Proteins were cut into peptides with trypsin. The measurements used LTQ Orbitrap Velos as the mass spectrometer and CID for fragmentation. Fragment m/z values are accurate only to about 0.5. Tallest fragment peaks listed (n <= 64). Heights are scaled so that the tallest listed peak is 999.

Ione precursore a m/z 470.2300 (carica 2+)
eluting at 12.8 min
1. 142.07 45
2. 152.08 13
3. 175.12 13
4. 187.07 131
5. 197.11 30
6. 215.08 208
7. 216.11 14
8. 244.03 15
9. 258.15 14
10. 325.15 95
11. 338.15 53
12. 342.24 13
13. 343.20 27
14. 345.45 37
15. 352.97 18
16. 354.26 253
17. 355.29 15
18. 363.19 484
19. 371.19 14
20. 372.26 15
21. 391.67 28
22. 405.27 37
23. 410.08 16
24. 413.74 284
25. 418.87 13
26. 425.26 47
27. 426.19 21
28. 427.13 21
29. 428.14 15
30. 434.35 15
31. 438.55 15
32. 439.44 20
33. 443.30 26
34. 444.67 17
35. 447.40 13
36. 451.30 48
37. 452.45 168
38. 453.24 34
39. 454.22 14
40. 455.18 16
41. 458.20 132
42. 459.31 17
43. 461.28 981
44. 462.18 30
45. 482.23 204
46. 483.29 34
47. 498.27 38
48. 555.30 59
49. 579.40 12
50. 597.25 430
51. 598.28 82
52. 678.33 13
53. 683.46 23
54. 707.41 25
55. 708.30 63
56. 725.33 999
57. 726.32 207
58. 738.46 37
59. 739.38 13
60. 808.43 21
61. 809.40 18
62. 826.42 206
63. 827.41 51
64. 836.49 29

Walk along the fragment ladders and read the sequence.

A neutral mass of 938.445 Da follows from the precursor at m/z 470.2300 with charge 2+.

In the y series, reading runs from the C-terminus and begins at water plus a proton (19.018):
y2 338.15: +319.13 = maybe R + Y; order not shown
y3 425.26: +87.11 = S
y4 482.23: +56.97 = G
y5 597.25: +115.02 = D
y6 725.33: +128.08 = K/Q
y7 826.42: +101.09 = T
Taking the last y ion from MH+ leaves 113.03 = L/I

b-ion ladder, read starting at the N-terminus, from a single proton (1.007):
b2 215.08: +214.07 = maybe D + V, or L/I + T; order not shown
b3 343.20: +128.12 = K/Q
b4 458.20: +115.00 = D

That gives LT(K/Q)DGS[319.13 Da]; these steps do not settle the rest. Each L may be isoleucine.

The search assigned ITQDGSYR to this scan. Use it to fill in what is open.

319.13 Da is YR, whose residues add up to 319.164.
Calculated mass 938.446 Da; observed 938.445 Da.

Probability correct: 99%
Labelled peaks: a2 187.07, b2-H2O 197.11, b2 215.08, b3-H2O 325.15, y2 338.15, b3 343.20, y6-H2O^2+ 354.26, y6^2+ 363.19, y7^2+ 413.74, y3 425.26, b4 458.20, b4 M+1 459.31, precursor-H2O^2+ 461.28, y4 482.23, y4 M+1 483.29, b5-NH3 498.27, y5 597.25, y5 M+1 598.28, y6-H2O 707.41, y6-NH3 708.30, y6 725.33, y6 M+1 726.32, y7-H2O 808.43, y7 826.42, y7 M+1 827.41